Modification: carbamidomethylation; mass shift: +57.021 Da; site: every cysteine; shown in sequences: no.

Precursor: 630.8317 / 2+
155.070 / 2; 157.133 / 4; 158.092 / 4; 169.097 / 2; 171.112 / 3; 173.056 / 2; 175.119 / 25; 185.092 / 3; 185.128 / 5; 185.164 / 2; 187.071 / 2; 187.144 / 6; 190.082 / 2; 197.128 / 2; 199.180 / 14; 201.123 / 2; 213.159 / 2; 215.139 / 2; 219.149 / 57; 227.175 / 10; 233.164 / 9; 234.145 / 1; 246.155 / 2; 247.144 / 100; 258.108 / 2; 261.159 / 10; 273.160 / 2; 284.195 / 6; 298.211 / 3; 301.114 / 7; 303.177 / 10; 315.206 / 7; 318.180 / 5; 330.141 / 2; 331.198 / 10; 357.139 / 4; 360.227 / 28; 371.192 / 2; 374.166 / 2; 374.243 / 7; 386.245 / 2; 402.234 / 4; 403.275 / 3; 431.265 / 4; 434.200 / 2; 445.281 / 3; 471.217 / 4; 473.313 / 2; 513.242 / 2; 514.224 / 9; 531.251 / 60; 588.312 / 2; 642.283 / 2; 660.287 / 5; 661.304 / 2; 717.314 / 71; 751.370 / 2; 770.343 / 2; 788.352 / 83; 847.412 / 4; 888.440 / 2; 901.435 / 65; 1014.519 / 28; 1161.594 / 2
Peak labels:
int(LA-CO) 157.133
y1-NH3 158.092
int(GD) 173.056
y1 175.119
int(PS) 185.092
int(LA) 185.128
int(GE) 187.071
int(IL-CO) 199.180
a2 219.149
int(IL) 227.175
int(FI-CO) 233.164
b2 247.144
int(AGE) 258.108
int(FI) 261.159
int(ILA) 298.211
y3-NH3 330.141
int(PSGD) 357.139
b3 360.227
int(LAGE) 371.192
int(FIL) 374.243
y4 434.200
int(FILA) 445.281
b4 473.313
y5-H2O 513.242
y5-NH3 514.224
y5 531.251
y6-H2O 642.283
y6 660.287
y7 717.314
y8-H2O 770.343
y8 788.352
y9 901.435
y10 1014.519
y11 1161.594
Peptide: VFILAGEPSGDR
Reliability: 99%
Calculated mass: 1259.6510 Da; Precursor error: -1.7 ppm; Bond coverage: 9 of 11; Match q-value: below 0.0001; Protein match: Lipid-A-disaccharide synthase (lpxB, Q5LSU1)

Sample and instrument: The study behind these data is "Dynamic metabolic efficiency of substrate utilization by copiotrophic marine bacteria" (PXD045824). Species listed for the study: Alteromonas macleodii and Ruegeria pomeroyi DSS-3. Sample conditions: strain: DSS-3; material: cells; medium: acetate. The protease used was trypsin. Analysis was carried out on Orbitrap Fusion.